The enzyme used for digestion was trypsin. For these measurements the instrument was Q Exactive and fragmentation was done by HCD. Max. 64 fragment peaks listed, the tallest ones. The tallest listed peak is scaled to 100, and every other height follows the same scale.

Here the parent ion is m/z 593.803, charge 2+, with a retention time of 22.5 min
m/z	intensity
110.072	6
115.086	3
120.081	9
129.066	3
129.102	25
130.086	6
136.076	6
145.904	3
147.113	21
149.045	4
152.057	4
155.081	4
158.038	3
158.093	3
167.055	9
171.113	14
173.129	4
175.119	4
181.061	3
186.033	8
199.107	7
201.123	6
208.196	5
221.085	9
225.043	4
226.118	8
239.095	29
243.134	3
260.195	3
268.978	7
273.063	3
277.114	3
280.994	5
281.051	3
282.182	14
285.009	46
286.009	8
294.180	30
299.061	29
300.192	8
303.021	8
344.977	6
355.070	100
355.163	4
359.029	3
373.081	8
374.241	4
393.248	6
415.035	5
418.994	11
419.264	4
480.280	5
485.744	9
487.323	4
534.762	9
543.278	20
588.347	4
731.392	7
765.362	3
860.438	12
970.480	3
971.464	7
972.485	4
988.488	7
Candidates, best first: {"TPQEDELNIK": 0.99}
Modifications: none | Explained intensity: 26% | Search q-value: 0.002 | Precursor neutral mass: 1185.591 Da | Order not shown by the fragments: D5-E6
Fragment matches: y1 147.113, y2 260.195, y3 374.241, y4 487.323, y6 731.392, y7 860.438, y8 988.488, y9^2+ 543.278, b2 199.107, y1-H2O 129.102, y1-NH3 130.086, y8-H2O 970.480, y8-NH3 971.464, y8-H2O^2+ 485.744, y9-NH3^2+ 534.762, a2 171.113, internal PQE 355.163